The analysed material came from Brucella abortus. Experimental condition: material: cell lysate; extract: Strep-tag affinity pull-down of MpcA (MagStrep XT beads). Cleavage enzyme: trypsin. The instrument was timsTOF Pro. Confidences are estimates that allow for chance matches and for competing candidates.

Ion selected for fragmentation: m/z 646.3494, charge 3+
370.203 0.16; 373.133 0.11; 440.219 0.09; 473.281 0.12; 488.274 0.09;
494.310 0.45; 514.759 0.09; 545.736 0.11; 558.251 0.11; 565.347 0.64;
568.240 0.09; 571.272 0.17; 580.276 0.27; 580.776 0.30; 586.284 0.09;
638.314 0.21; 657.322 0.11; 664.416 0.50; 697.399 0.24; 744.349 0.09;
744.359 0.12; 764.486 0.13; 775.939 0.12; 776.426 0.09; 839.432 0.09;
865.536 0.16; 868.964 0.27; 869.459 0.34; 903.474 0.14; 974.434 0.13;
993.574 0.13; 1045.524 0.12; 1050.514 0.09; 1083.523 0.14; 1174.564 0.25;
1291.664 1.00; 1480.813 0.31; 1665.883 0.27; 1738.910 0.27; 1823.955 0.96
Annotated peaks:
ion	m/z
y4	494.310
y5	565.347
y6	664.416
y9	993.574
y15(2+)	775.939
y16	1665.883
y17(2+)	868.964
y18	1823.955
b12	1174.564
b17(2+)	839.432
y18-H2O(2+)	903.474
b5-H2O	440.219
y17(2+)+i	869.459
Best hit: LSAN(+0.98)ADGKVSETVVAPHLK
Match probability: 60%